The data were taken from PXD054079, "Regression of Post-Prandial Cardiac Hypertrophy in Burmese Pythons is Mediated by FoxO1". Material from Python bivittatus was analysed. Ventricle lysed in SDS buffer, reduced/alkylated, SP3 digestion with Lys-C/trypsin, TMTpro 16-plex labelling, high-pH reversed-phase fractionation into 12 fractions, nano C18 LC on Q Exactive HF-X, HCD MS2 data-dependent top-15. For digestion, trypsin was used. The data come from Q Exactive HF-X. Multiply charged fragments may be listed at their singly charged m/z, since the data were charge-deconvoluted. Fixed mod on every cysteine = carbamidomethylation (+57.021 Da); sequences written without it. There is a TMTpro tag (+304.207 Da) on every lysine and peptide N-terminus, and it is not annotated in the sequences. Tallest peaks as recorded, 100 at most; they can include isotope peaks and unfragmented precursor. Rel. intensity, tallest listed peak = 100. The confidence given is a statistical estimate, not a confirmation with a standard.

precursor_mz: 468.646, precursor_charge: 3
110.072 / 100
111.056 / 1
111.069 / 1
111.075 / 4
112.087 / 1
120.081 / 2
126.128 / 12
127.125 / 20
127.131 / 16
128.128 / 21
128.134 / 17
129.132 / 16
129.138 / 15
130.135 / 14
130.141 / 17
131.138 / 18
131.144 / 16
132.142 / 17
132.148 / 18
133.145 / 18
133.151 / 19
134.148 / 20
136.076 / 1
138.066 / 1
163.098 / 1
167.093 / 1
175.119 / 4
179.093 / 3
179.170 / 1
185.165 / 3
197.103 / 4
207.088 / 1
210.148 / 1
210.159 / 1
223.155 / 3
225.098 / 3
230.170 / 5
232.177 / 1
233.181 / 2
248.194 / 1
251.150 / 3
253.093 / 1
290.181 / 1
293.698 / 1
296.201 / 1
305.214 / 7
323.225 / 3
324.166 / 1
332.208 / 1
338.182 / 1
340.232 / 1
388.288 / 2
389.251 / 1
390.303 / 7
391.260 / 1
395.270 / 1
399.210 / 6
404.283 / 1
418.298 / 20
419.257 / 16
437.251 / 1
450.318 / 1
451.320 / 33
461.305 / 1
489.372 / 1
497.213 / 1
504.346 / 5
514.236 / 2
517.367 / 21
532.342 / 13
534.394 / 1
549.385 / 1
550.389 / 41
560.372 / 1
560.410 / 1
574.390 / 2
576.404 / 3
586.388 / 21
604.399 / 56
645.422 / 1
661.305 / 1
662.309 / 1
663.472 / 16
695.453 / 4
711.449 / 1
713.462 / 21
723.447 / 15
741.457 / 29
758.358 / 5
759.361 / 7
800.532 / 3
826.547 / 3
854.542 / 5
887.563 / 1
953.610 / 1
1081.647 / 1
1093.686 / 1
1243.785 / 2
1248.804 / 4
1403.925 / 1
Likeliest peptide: IVSHLVK
Match confidence: 0.99
Elemental formula: C53[13C]14H116N12[15N]4O15 | Monoisotopic mass: 1402.9157 Da | Intensity explained: 86% | Organism: Python bivittatus | Measured neutral mass: 1402.916 Da
Peak annotations: immonium H 110.072, b3 604.399, y2 550.389, y1 451.320, b4 741.457, b2 517.367, b3-H2O 586.388, reporter 128.128, a4 713.462, reporter 134.148, reporter 127.125, b1 418.298, reporter 133.151, reporter 132.148, reporter 133.145, reporter 131.138, reporter 128.134, reporter 130.141, reporter 132.142, reporter 129.132, reporter 131.144, reporter 127.131, y3 663.472, reporter 129.138, b4-H2O 723.447, reporter 130.135, reporter 126.128, tag ion 305.214, a1 390.303, b5 854.542, immonium H M+1 111.075, internal-SH-CO 197.103, y4 800.532, a3 576.404, internal-SH 225.098, internal-HL-CO 223.155, a5 826.547, internal-HL 251.150, a2 489.372, y5 887.563, p 1403.925, b6 953.610, internal-SHL 338.182, internal-SH-H2O 207.088, internal-VSHL 437.251, internal-VSH 324.166